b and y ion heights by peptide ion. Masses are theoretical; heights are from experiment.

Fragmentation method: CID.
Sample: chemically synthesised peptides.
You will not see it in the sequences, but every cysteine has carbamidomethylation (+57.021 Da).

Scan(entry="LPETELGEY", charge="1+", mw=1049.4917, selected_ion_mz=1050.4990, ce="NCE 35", peaks=[(340.187,2,"b3"),(441.234,3,"b4"),(481.229,3,"y4"),(570.277,34,"b5"),(610.272,4,"y5"),(683.361,31,"b6"),(711.320,7,"y6"),(740.383,14,"b7"),(840.362,1,"y7"),(869.425,100,"b8"),(937.415,11,"y8")])

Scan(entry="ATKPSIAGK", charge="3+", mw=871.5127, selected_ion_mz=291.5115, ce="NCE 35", peaks=[(138.089,10,"y3^2+"),(147.113,97,"y1"),(173.092,15,"b2"),(194.631,7,"y4^2+"),(204.134,44,"y2"),(238.147,5,"y5^2+"),(243.140,5,"b5^2+"),(275.171,75,"y3"),(299.682,7,"b6^2+"),(335.200,7,"b7^2+"),(350.721,80,"y7^2+"),(388.255,7,"y4"),(398.240,10,"b4"),(401.245,100,"y8^2+"),(485.272,14,"b5"),(572.340,3,"y6")])

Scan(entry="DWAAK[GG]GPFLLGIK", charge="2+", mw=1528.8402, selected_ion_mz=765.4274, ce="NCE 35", peaks=[(260.197,1,"y2"),(302.114,9,"b2"),(317.218,8,"y3"),(373.151,16,"b3"),(430.302,6,"y4"),(444.188,11,"b4"),(543.386,15,"y5"),(579.356,29,"y10^2+"),(614.874,45,"y11^2+"),(635.833,2,"b11^2+"),(686.326,28,"b5"),(690.455,2,"y6"),(692.375,1,"b12^2+"),(707.914,19,"y12^2+"),(743.347,9,"b6"),(787.508,20,"y7"),(844.529,100,"y8"),(987.468,2,"b8"),(1086.667,24,"y9"),(1100.552,3,"b9"),(1157.704,16,"y10"),(1213.636,7,"b10"),(1228.741,5,"y11"),(1270.658,2,"b11"),(1383.742,5,"b12")])

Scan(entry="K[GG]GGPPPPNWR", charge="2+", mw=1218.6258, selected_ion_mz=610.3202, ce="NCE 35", peaks=[(175.119,3,"y1"),(300.167,32,"b2"),(335.177,3,"y5^2+"),(357.188,52,"b3"),(361.198,11,"y2"),(373.203,2,"b7^2+"),(383.703,7,"y6^2+"),(432.230,39,"y7^2+"),(454.241,21,"b4"),(460.741,2,"y8^2+"),(475.241,5,"y3"),(489.251,4,"y9^2+"),(523.264,5,"b9^2+"),(551.294,32,"b5"),(572.294,33,"y4"),(648.346,14,"b6"),(669.347,58,"y5"),(745.399,9,"b7"),(766.399,62,"y6"),(859.442,8,"b8"),(863.452,100,"y7"),(920.474,78,"y8"),(977.495,14,"y9"),(1045.521,9,"b9")])

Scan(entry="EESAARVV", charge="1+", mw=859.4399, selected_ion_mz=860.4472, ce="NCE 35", peaks=[(373.256,2,"y3"),(444.293,3,"y4"),(488.199,2,"b5"),(515.330,8,"y5"),(602.362,100,"y6"),(644.300,51,"b6"),(731.405,64,"y7"),(743.368,29,"b7")])

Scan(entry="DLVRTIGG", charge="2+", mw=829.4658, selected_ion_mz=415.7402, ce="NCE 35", peaks=[(133.061,14,"y2"),(229.118,46,"b2"),(246.145,3,"y3"),(252.150,1,"y5^2+"),(301.685,3,"y6^2+"),(328.187,20,"b3"),(347.193,4,"y4"),(349.713,31,"b6^2+"),(358.227,5,"y7^2+"),(378.224,23,"b7^2+"),(484.288,7,"b4"),(503.294,47,"y5"),(585.336,7,"b5"),(602.362,100,"y6"),(698.420,66,"b6"),(755.441,2,"b7")])

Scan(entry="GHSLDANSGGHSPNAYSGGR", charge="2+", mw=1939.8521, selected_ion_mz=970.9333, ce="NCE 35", peaks=[(376.194,19,"y4"),(395.204,3,"b4"),(510.231,22,"b5"),(539.257,10,"y5"),(581.268,6,"b6"),(610.294,6,"y6"),(623.782,3,"y13^2+"),(701.808,13,"b15^2+"),(716.322,11,"y15^2+"),(724.337,2,"y7"),(773.835,3,"y16^2+"),(782.343,6,"b8"),(783.340,6,"b16^2+"),(821.390,97,"y8"),(826.856,3,"b17^2+"),(830.377,14,"y17^2+"),(839.364,8,"b9"),(873.893,49,"y18^2+"),(896.386,13,"b10"),(908.422,100,"y9"),(942.423,6,"y19^2+"),(1033.445,67,"b11"),(1045.481,24,"y10"),(1102.502,38,"y11"),(1120.477,48,"b12"),(1159.524,17,"y12"),(1246.556,44,"y13"),(1331.572,17,"b14"),(1360.599,16,"y14"),(1402.609,16,"b15"),(1431.636,49,"y15"),(1546.663,24,"y16"),(1652.705,2,"b17"),(1659.747,5,"y17"),(1746.779,6,"y18")])

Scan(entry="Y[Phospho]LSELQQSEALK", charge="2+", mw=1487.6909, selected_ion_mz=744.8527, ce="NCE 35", peaks=[(260.197,5,"y2"),(331.234,11,"y3"),(357.121,33,"b2"),(444.153,18,"b3"),(458.759,3,"y8^2+"),(460.277,13,"y4"),(547.309,37,"y5"),(566.796,23,"y10^2+"),(573.196,19,"b4"),(623.338,7,"y11^2+"),(675.367,56,"y6"),(686.280,45,"b5"),(803.426,95,"y7"),(814.338,24,"b6"),(916.510,77,"y8"),(942.397,19,"b7"),(1029.429,7,"b8"),(1045.552,36,"y9"),(1132.584,100,"y10"),(1158.471,9,"b9"),(1229.509,10,"b10"),(1342.593,28,"b11")])

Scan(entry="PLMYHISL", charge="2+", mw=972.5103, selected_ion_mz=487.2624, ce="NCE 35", peaks=[(211.144,28,"b2"),(219.134,31,"y2"),(321.657,22,"b5^2+"),(332.218,6,"y3"),(342.185,7,"b3"),(378.199,33,"b6^2+"),(421.715,100,"b7^2+"),(469.277,20,"y4"),(505.248,4,"b4"),(632.340,22,"y5"),(642.307,49,"b5"),(755.391,48,"b6"),(763.381,68,"y6"),(842.423,8,"b7"),(876.465,13,"y7")])

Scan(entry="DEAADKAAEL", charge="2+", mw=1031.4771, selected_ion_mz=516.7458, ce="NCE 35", peaks=[(245.077,29,"b2"),(261.145,9,"y2"),(315.640,11,"b6^2+"),(316.114,19,"b3"),(332.182,6,"y3"),(351.159,4,"b7^2+"),(359.193,4,"y7^2+"),(386.677,36,"b8^2+"),(387.151,17,"b4"),(394.711,3,"y8^2+"),(403.219,100,"y4"),(451.199,57,"b9^2+"),(459.232,11,"y9^2+"),(502.178,16,"b5"),(531.314,6,"y5"),(630.273,6,"b6"),(646.341,23,"y6"),(701.310,9,"b7"),(717.378,31,"y7"),(772.347,33,"b8"),(788.415,40,"y8"),(901.390,63,"b9")])

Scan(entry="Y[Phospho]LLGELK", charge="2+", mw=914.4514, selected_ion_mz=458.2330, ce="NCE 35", peaks=[(147.113,4,"y1"),(260.197,18,"y2"),(357.121,68,"b2"),(389.239,4,"y3"),(446.261,82,"y4"),(470.205,17,"b3"),(527.227,3,"b4"),(559.345,100,"y5"),(656.269,16,"b5"),(672.429,2,"y6"),(769.353,12,"b6")])